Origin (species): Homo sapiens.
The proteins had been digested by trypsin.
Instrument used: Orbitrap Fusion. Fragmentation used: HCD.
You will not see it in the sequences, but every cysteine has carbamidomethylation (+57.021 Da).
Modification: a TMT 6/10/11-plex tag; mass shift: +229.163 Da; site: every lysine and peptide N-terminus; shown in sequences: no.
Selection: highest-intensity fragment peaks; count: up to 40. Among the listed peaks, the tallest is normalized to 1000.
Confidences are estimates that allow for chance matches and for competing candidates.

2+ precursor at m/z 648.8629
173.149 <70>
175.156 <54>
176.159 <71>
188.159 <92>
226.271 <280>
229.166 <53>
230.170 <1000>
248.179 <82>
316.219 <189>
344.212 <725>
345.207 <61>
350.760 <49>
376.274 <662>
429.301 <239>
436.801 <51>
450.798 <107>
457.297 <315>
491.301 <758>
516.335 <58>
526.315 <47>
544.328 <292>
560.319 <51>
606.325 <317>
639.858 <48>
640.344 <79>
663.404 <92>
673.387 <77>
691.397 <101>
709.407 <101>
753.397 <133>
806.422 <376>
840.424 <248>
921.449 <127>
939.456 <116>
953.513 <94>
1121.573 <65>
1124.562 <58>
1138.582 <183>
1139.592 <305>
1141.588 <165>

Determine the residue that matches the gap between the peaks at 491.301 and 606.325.
Gap: 115.024 | Match: asparagine (N) with deamidation | Residue mass: 115.027

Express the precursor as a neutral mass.
Neutral mass = 2 × (m/z − 1.00728) = 1295.711 Da.

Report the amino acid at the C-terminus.
Lysine, i.e. K.

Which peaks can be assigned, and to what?
230.170 tag ion, 491.301 y(2), 344.212 b(1), 376.274 y(1), 806.422 b(5), 606.325 y(3), 457.297 b(2), 544.328 b(3), 840.424 y(5), 429.301 a(2), 316.219 a(1), 753.397 y(4), 921.449 b(6), 691.397 b(4), 953.513 y(6), 663.404 a(4), 640.344 precursor-NH3++, 673.387 b(4)-H2O, 516.335 a(3), 639.858 precursor-H2O++, 526.315 b(3)-H2O

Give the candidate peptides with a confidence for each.
NISFN[+0.9840]DK - very high, 99%

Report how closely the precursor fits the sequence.
Calc. m/z 648.8636, error -1.1 ppm.

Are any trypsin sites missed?
None.

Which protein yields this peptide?
Moesin (MSN, P26038), residues 247 to 253 (not unique: other genes encoding it, 2).